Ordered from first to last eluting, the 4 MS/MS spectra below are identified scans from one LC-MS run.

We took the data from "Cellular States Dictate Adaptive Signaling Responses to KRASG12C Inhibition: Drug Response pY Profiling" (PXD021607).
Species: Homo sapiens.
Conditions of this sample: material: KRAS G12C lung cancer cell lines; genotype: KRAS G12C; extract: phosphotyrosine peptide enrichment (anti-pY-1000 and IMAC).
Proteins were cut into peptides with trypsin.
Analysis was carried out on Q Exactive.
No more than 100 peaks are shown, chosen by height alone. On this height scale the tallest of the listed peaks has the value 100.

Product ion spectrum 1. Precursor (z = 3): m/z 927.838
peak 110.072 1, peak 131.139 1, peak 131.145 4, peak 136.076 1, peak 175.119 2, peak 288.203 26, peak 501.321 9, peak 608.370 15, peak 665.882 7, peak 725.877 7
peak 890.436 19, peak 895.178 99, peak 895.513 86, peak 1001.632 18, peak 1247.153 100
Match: [+229.1629]-AIY[+79.9663]SSFK[+229.1629]DDVDLK[+229.1629]QDLR picked at isotope +1 [90%]
Formula: C113[13C]12H202N26[15N]3O39P
Identified fragments: 131.139 = reporter; 131.145 = reporter; 136.076 = imm(Y); 175.119 = y1; 288.203 = y2; 501.321 = y6^2; 608.370 = y8^2; 665.882 = y9^2; 725.877 = b8^2; 890.436 = b11^2; 1001.632 = y6; 1247.153 = b15^2

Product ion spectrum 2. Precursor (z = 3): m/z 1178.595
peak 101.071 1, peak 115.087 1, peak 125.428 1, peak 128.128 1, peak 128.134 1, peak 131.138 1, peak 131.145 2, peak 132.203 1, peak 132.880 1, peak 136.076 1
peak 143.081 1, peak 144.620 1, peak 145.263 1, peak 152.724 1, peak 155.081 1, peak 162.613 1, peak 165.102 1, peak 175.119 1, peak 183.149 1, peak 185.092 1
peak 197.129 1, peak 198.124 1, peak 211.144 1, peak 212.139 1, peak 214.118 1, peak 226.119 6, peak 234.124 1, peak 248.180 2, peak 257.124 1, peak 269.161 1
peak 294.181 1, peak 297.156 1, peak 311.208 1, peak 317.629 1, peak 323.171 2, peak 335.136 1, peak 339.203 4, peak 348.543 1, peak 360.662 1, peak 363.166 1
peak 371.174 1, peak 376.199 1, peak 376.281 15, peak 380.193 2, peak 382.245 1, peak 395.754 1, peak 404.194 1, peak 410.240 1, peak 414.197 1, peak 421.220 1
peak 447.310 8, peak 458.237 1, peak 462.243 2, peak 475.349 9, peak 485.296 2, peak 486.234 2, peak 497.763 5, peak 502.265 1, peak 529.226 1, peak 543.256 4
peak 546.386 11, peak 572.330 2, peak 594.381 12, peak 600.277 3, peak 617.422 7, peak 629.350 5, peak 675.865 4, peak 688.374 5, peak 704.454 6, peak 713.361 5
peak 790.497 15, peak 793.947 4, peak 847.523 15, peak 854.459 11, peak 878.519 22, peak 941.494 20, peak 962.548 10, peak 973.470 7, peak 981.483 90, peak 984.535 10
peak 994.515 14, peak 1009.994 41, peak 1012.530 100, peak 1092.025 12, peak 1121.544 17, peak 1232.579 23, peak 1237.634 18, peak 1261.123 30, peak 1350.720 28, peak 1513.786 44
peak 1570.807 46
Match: [+229.1629]-GPTSGPQSAPQIYGPPQYNIQY[+79.9663]SSSAAVK[+229.1629] picked at isotope +2 [90%]
Formula: C149[13C]8H242N37[15N]2O51P
Identified fragments: 101.071 = imm(Q); 115.087 = internal AA-CO; 128.128 = reporter; 128.134 = reporter; 131.138 = reporter; 131.145 = reporter; 136.076 = imm(Y); 143.081 = internal AA; 155.081 = internal GP; 198.124 = internal PQ-CO; 226.119 = internal PQ; 297.156 = internal APQ; 323.171 = internal PPQ; 339.203 = internal PQI; 376.281 = y1; 380.193 = internal GPPQ; 410.240 = internal APQI; 475.349 = y2; 485.296 = b3; 486.234 = internal PPQY; 502.265 = internal PQIY; 546.386 = y3; 572.330 = b4; 600.277 = internal PPQYN; 617.422 = y4; 629.350 = b5; 704.454 = y5; 713.361 = internal PPQYNI; 854.459 = b7; 878.519 = y7; 941.494 = b8; 981.483 = y15^2; 984.535 = a9; 994.515 = b9-H2O; 1009.994 = y16^2; 1012.530 = b9; 1121.544 = y8; 1232.579 = y9-NH3; 1237.634 = b11; 1350.720 = b12; 1513.786 = b13; 1570.807 = b14

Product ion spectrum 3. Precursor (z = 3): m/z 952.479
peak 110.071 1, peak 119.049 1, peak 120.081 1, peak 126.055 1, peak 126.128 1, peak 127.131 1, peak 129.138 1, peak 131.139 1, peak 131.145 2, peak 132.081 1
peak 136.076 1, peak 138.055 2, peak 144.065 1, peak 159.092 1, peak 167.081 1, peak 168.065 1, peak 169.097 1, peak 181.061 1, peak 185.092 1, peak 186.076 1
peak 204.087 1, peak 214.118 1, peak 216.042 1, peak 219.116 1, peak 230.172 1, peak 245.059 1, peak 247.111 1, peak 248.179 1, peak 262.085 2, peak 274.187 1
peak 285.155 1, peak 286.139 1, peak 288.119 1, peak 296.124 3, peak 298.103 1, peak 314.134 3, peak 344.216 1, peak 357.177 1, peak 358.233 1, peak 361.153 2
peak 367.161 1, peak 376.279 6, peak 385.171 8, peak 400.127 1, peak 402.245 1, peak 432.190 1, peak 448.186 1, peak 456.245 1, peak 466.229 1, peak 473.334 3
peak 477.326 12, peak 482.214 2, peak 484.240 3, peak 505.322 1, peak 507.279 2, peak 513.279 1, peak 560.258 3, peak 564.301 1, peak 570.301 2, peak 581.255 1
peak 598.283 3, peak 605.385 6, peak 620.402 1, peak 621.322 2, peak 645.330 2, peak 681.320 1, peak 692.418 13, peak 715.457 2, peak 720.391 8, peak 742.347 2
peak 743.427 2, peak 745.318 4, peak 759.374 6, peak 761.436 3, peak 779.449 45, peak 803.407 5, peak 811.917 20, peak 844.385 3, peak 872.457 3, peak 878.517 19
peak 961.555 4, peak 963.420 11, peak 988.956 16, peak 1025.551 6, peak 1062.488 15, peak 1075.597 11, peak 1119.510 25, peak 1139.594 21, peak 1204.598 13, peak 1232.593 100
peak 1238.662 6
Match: [+229.1629]-NYGGVY[+79.9663]VGLPSEAVNM[+15.9949]VSSQTK[+229.1629] picked at isotope +1 [99%]
Formula: C116[13C]8H199N28[15N]2O42PS
Identified fragments: 126.128 = reporter; 127.131 = reporter; 129.138 = reporter; 131.139 = reporter; 131.145 = reporter; 136.076 = imm(Y); 167.081 = internal PS-H2O; 185.092 = internal PS; 214.118 = internal VN; 216.042 = imm(Y(ph)); 219.116 = internal M[+15.9949]V-CO; 230.172 = cleaved tag; 247.111 = internal M[+15.9949]V; 262.085 = internal NM[+15.9949]; 285.155 = internal AVN; 288.119 = internal SEA; 296.124 = internal PSE-H2O; 314.134 = internal PSE; 344.216 = b1; 361.153 = internal VNM[+15.9949]; 376.279 = y1; 385.171 = internal PSEA; 400.127 = internal GVY[+79.9663]; 432.190 = internal AVNM[+15.9949]; 448.186 = internal NM[+15.9949]VS; 477.326 = y2; 484.240 = internal PSEAV; 507.279 = b2; 513.279 = y7^2; 564.301 = b3; 570.301 = y8^2; 598.283 = internal PSEAVN; 605.385 = y3; 621.322 = b4; 692.418 = y4; 720.391 = b5; 761.436 = y5-H2O; 779.449 = y5; 803.407 = y13-NH3^2; 811.917 = y13^2; 878.517 = y6; 961.555 = y7-CH4SO; 963.420 = b6; 1025.551 = y7; 1062.488 = b7; 1075.597 = y8-CH4SO; 1119.510 = b8; 1139.594 = y8; 1204.598 = a9; 1232.593 = b9; 1238.662 = y9

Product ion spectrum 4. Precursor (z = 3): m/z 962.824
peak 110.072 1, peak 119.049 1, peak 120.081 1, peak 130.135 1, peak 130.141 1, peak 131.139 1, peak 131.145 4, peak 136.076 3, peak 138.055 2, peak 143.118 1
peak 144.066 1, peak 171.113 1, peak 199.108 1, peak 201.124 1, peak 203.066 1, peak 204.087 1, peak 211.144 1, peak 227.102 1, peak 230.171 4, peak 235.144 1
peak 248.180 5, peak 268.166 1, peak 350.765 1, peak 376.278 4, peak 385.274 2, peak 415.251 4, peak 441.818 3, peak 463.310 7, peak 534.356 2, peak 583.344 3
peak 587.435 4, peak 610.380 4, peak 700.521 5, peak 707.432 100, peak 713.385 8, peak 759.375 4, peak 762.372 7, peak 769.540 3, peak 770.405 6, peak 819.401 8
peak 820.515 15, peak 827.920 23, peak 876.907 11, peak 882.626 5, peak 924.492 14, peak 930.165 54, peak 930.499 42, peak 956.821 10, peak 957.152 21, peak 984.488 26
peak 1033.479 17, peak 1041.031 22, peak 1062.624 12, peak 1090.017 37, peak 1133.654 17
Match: [+229.1629]-K[+229.1629]LS[+79.9663]LGQY[+79.9663]DNDAGGQLPFSK[+229.1629] picked at isotope +1 [99%]
Formula: C114[13C]12H202N27[15N]3O42P2
Identified fragments: 120.081 = imm(F); 130.135 = reporter; 130.141 = reporter; 131.139 = reporter; 131.145 = reporter; 136.076 = imm(Y); 143.118 = internal LG-CO; 171.113 = internal LG; 211.144 = internal LP; 230.171 = cleaved tag; 350.765 = b2^2; 376.278 = y1; 385.274 = b3-H3PO4^2; 441.818 = b4-H3PO4^2; 463.310 = y2; 534.356 = b6-H3PO4^2; 583.344 = b6^2; 587.435 = b1; 610.380 = y3; 700.521 = b2; 707.432 = y4; 713.385 = b8-H3PO4^2; 762.372 = b8^2; 769.540 = b3-H3PO4; 770.405 = b9-H3PO4^2; 819.401 = b9^2; 820.515 = y5; 827.920 = b10-H3PO4^2; 876.907 = b10^2; 882.626 = b4-H3PO4; 956.821 = precursor-NH3^3; 957.152 = precursor-NH3^3 isotope; 984.488 = b14-H3PO4^2; 1033.479 = b14^2; 1041.031 = b15-H3PO4^2; 1062.624 = y8; 1090.017 = b15^2; 1133.654 = y9